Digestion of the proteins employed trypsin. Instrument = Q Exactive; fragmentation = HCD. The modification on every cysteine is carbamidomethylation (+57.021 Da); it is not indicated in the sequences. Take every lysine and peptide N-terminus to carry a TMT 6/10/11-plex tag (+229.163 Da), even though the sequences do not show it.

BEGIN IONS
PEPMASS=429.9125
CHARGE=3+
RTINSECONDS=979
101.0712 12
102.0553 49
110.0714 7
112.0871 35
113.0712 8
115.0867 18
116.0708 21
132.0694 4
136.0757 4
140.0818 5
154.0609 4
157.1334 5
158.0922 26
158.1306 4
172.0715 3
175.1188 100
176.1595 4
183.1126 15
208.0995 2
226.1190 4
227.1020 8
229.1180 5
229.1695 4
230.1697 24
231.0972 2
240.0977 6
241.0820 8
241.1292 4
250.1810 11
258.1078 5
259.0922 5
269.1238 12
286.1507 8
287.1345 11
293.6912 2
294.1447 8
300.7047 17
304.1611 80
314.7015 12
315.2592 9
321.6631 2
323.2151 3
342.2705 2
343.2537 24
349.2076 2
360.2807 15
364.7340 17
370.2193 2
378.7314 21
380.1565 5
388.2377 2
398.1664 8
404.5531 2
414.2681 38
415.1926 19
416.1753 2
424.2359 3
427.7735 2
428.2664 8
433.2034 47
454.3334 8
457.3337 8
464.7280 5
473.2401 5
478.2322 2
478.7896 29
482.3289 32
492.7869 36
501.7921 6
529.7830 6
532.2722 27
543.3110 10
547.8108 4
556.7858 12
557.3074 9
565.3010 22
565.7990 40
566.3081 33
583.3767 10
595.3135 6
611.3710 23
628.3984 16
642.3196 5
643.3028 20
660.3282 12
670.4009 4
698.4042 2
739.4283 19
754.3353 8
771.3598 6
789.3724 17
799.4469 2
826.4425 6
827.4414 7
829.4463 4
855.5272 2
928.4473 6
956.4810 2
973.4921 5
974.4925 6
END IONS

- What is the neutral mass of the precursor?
  It is 1286.716 Da, since (m/z − 1.00728) × 3 gives that value.

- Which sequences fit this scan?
  LREQVEER
Probability: 0.99
Other possibilities: none in contention

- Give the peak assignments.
  m/z 175.12: y(1)
m/z 304.16: y(2)
m/z 433.20: y(3)
m/z 532.27: y(4)
m/z 660.33: y(5)
m/z 789.37: y(6)
m/z 473.24: y(7)++
m/z 343.25: b(1)
m/z 250.18: b(2)++
m/z 628.40: b(3)
m/z 314.70: b(3)++
m/z 378.73: b(4)++
m/z 855.53: b(5)
m/z 428.27: b(5)++
m/z 492.79: b(6)++
m/z 557.31: b(7)++
m/z 158.09: y(1)-NH3
m/z 286.15: y(2)-H2O
m/z 287.13: y(2)-NH3
m/z 415.19: y(3)-H2O
m/z 416.18: y(3)-NH3
m/z 208.10: y(3)-H2O++
m/z 642.32: y(5)-H2O
m/z 643.30: y(5)-NH3
m/z 321.66: y(5)-H2O++
m/z 771.36: y(6)-H2O
m/z 928.45: y(7)-NH3
m/z 464.73: y(7)-NH3++
m/z 482.33: b(2)-NH3
m/z 611.37: b(3)-NH3
m/z 739.43: b(4)-NH3
m/z 370.22: b(4)-NH3++
m/z 315.26: a(1)
m/z 424.24: precursor-NH3+++
m/z 229.12: int. VE
m/z 231.10: int. EE-CO
m/z 240.10: int. EQ-H2O
m/z 241.08: int. EE-H2O
m/z 258.11: int. EQ
m/z 259.09: int. EE
m/z 101.07: imm(Q)
m/z 102.06: imm(E)
m/z 112.09: imm(R-NH3)
m/z 230.17: tag ion